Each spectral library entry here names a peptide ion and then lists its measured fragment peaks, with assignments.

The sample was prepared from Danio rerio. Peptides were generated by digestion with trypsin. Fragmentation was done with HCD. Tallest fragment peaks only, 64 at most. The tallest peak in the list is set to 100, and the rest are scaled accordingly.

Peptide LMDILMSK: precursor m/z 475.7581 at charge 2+
#1 104.053|12 [M immonium]
#2 110.071|2
#3 112.087|1
#4 120.081|3
#5 124.112|5
#6 129.103|10 [y1-H2O]
#7 130.087|5 [y1-NH3]
#8 136.076|2
#9 147.113|11 [y1]
#10 169.134|100
#11 169.142|2
#12 172.116|1
#13 175.120|18
#14 197.129|4
#15 199.180|2 [int IL-CO]
#16 201.069|1 [int MS-H2O]
#17 201.124|9 [int DI-CO]
#18 216.135|6 [y2-H2O]
#19 217.118|1 [y2-NH3]
#20 217.138|70 [a2]
#21 219.080|2 [int MS]
#22 227.176|3 [int IL]
#23 227.225|12
#24 228.106|3
#25 229.106|1
#26 229.119|23 [int DI]
#27 229.133|1
#28 234.146|30 [y2]
#29 245.132|10 [b2]
#30 247.075|5 [int MD]
#31 273.119|3
#32 290.128|1
#33 290.147|31
#34 297.181|1
#35 332.165|4 [a3]
#36 342.203|27 [int DIL]
#37 347.175|2 [y3-H2O]
#38 358.215|1 [int ILM]
#39 360.160|24 [b3]
#40 365.186|34 [y3]
#41 405.172|2
#42 431.200|2
#43 445.248|4 [a4]
#44 447.190|1
#45 459.184|3
#46 460.256|2 [y4-H2O]
#47 473.244|11 [b4]
#48 478.271|22 [y4]
#49 482.217|1
#50 489.243|1
#51 491.197|2
#52 511.259|2
#53 532.279|1
#54 546.263|1
#55 560.274|2
#56 578.234|1
#57 591.355|12 [y5]
#58 604.283|2
#59 688.374|2 [y6-H2O]
#60 689.361|2 [y6-NH3]
#61 706.382|54 [y6]
#62 819.402|1
#63 837.326|2
#64 837.423|32 [y7]
Confidence: 0.99

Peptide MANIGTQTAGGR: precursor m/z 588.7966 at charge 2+
#1 129.103|3
#2 130.069|8
#3 145.098|3
#4 147.113|2
#5 155.118|2
#6 158.093|3 [y1-NH3]
#7 175.091|22 [a2]
#8 175.120|8 [y1]
#9 183.113|3
#10 186.088|8 [int AN]
#11 200.140|24 [int NI-CO]
#12 203.086|22 [b2]
#13 207.114|3
#14 227.226|2
#15 228.135|5 [int NI]
#16 230.114|2 [int TQ]
#17 232.141|2 [y2]
#18 272.135|2 [y3-NH3]
#19 289.163|6 [y3]
#20 299.173|2 [int ANI]
#21 317.129|46 [b3]
#22 343.174|2 [y4-NH3]
#23 348.220|2
#24 360.200|7 [y4]
#25 365.186|2 [y8-H2O²⁺]
#26 385.191|2
#27 402.218|6
#28 444.221|2 [y5-NH3]
#29 451.552|2
#30 461.183|3
#31 461.247|11 [y5]
#32 535.731|2
#33 539.332|3
#34 548.267|2
#35 554.271|4
#36 560.276|2
#37 560.613|2
#38 568.615|2
#39 568.949|4
#40 569.285|3
#41 572.280|3 [y6-NH3]
#42 574.289|4
#43 574.624|3
#44 574.956|5
#45 575.292|4
#46 582.961|2
#47 583.292|6
#48 583.625|5
#49 583.958|2
#50 690.355|17 [y7]
#51 703.350|2
#52 729.366|12 [y8-H2O]
#53 747.377|100 [y8]
#54 757.365|2
#55 804.385|2
#56 842.450|2 [y9-H2O]
#57 860.461|18 [y9]
#58 870.445|3
#59 957.484|4 [y10-NH3]
#60 974.504|14 [y10]
#61 1028.517|2 [y11-NH3]
#62 1045.541|6 [y11]
#63 1056.512|4
#64 1057.512|4
Confidence: 0.99

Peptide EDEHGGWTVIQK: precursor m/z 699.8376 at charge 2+
#1 147.113|57 [y1]
#2 219.150|14
#3 221.104|7
#4 227.067|10 [b2-H2O]
#5 227.222|12
#6 239.151|17
#7 240.135|24
#8 242.150|24 [int IQ]
#9 245.077|9 [b2]
#10 247.145|9
#11 249.099|12 [int EH-H2O]
#12 257.161|59 [y2-H2O]
#13 258.146|100 [y2-NH3]
#14 267.109|22 [int EH]
#15 275.172|52 [y2]
#16 353.220|8
#17 384.168|7
#18 388.256|42 [y3]
#19 447.674|6 [b8-H2O²⁺]
#20 465.174|18
#21 483.184|17 [a4]
#22 483.236|13
#23 487.326|12 [y4]
#24 493.169|16 [b4-H2O]
#25 501.246|7
#26 511.179|23 [b4]
#27 513.281|38 [y9²⁺]
#28 550.190|10 [b5-H2O]
#29 560.281|6
#30 568.201|14 [b5]
#31 568.799|10 [y10-H2O²⁺]
#32 577.803|8 [y10²⁺]
#33 588.374|11 [y5]
#34 607.212|11 [b6-H2O]
#35 625.223|19 [b6]
#36 638.304|9
#37 646.327|14
#38 682.319|7
#39 690.833|40 [precursor-H2O²⁺]
#40 747.376|17
#41 751.391|9
#42 765.290|16
#43 767.350|6
#44 783.307|23 [a7]
#45 793.292|14 [b7-H2O]
#46 811.302|31 [b7]
#47 831.475|13 [y7]
#48 868.321|7
#49 871.475|8 [y8-NH3]
#50 876.329|34
#51 880.434|9
#52 888.495|62 [y8]
#53 894.340|79 [b8-H2O]
#54 912.350|43 [b8]
#55 965.414|15
#56 967.395|10
#57 975.398|23
#58 983.424|13 [a9]
#59 993.408|79 [b9-H2O]
#60 1011.419|70 [b9]
#61 1025.554|13 [y9]
#62 1106.494|18 [b10-H2O]
#63 1124.503|36 [b10]
#64 1252.556|10 [b11]
Confidence: 0.99

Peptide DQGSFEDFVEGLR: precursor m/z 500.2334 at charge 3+
#1 158.093|9 [y1-NH3]
#2 175.119|29 [y1]
#3 201.124|4 [int VE-CO]
#4 207.113|5 [int SF-CO]
#5 209.141|12
#6 219.150|7
#7 227.067|8 [b2-NH3]
#8 227.216|27
#9 227.232|14
#10 229.119|3 [int VE]
#11 235.108|11 [int SF]
#12 235.122|3
#13 237.136|4
#14 244.093|16 [b2]
#15 245.078|4 [int ED]
#16 263.104|4 [int DF]
#17 271.177|5 [y2-NH3]
#18 274.120|6
#19 277.120|7 [int FE]
#20 287.173|4 [y5²⁺]
#21 288.203|5 [y2]
#22 301.116|8 [b3]
#23 310.188|4
#24 328.200|6 [y3-NH3]
#25 333.177|4
#26 343.125|3
#27 345.225|45 [y3]
#28 346.141|5
#29 350.720|3
#30 353.110|7
#31 370.136|9 [b4-H2O]
#32 375.167|7
#33 388.148|8 [b4]
#34 392.147|9 [int FED]
#35 403.162|5
#36 403.199|3
#37 434.533|3
#38 445.304|3
#39 454.173|3
#40 456.257|14 [y4-H2O]
#41 457.243|5 [y4-NH3]
#42 472.186|4
#43 474.268|100 [y4]
#44 517.206|7 [b5-H2O]
#45 518.193|5 [b5-NH3]
#46 536.202|8
#47 573.337|54 [y5]
#48 646.250|5 [b6-H2O]
#49 664.263|5 [b6]
#50 720.408|13 [y6]
#51 745.264|4
#52 761.278|5 [b7-H2O]
#53 761.452|5
#54 762.268|3 [b7-NH3]
#55 762.446|9
#56 779.288|10 [b7]
#57 835.434|10 [y7]
#58 900.073|4
Confidence: 0.99

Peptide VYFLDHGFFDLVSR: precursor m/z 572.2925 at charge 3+
#1 162.835|4
#2 175.120|12 [y1]
#3 187.356|4
#4 195.088|5 [int HG]
#5 205.098|5 [int GF]
#6 225.099|11 [int DH-CO]
#7 227.222|51
#8 228.961|3
#9 233.166|15
#10 235.145|83 [a2]
#11 245.124|7
#12 253.094|12 [int DH]
#13 262.152|12 [y2]
#14 263.139|23 [b2]
#15 283.144|17 [int YF-CO]
#16 310.116|6 [int DHG]
#17 311.140|9 [int YF]
#18 313.484|4
#19 338.111|4
#20 360.578|3
#21 361.221|13 [y3]
#22 366.179|3 [int LDH]
#23 366.393|3
#24 367.326|3
#25 450.269|4
#26 474.304|40 [y4]
#27 485.251|11
#28 513.247|7 [int FLDH]
#29 539.280|43 [y9²⁺]
#30 548.266|5
#31 570.268|9
#32 589.333|14 [y5]
#33 596.792|25 [y10²⁺]
#34 644.330|9 [y11-H2O²⁺]
#35 653.334|18 [y11²⁺]
#36 689.340|5
#37 717.340|7
#38 717.862|6 [y12-H2O²⁺]
#39 726.870|47 [y12²⁺]
#40 727.863|4
#41 736.399|23 [y6]
#42 799.909|4
#43 808.402|14 [y13²⁺]
#44 883.468|24 [y7]
#45 940.490|100 [y8]
#46 979.442|6
#47 1077.551|22 [y9]
#48 1142.486|4
#49 1192.577|26 [y10]
#50 1236.545|4
#51 1305.666|7 [y11]
#52 1563.350|4
Confidence: 0.99

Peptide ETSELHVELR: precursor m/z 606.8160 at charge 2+
#1 129.012|5
#2 140.071|14
#3 147.113|5
#4 157.134|5
#5 158.082|9
#6 171.023|8
#7 175.119|23 [y1]
#8 185.093|18
#9 185.129|5
#10 188.049|12
#11 189.088|6 [int TS]
#12 195.077|6
#13 199.072|11 [int SE-H2O]
#14 203.103|19 [a2]
#15 209.140|5 [int HV-CO]
#16 213.088|13 [b2-H2O]
#17 217.082|16 [int SE]
#18 226.119|9
#19 227.215|4
#20 231.098|11 [b2]
#21 236.053|14
#22 237.135|8 [int HV]
#23 251.151|5 [int LH]
#24 264.048|7
#25 282.109|8
#26 288.204|45 [y2]
#27 300.120|15 [b3-H2O]
#28 318.130|5 [b3]
#29 323.099|4
#30 327.191|42 [y5²⁺]
#31 335.193|9
#32 354.190|5
#33 366.177|5 [int HVE]
#34 383.733|17 [y6²⁺]
#35 411.152|8
#36 417.246|28 [y3]
#37 429.162|10 [b4-H2O]
#38 447.173|8 [b4]
#39 448.254|5 [y7²⁺]
#40 467.224|5 [int SELH]
#41 482.262|12
#42 491.770|23 [y8²⁺]
#43 516.315|52 [y4]
#44 542.294|17 [y9²⁺]
#45 588.805|12
#46 597.811|43 [precursor-H2O²⁺]
#47 651.313|5
#48 653.374|100 [y5]
#49 669.324|5 [a6]
#50 679.307|11 [b6-H2O]
#51 697.318|7 [b6]
#52 707.374|59
#53 766.459|47 [y6]
#54 778.374|5 [b7-H2O]
#55 796.383|5 [b7]
#56 822.401|18
#57 895.501|21 [y7]
#58 907.417|5 [b8-H2O]
#59 933.435|9
#60 950.461|9
#61 975.495|5
#62 982.534|52 [y8]
#63 1083.586|5 [y9]
#64 1109.441|9
Confidence: 0.99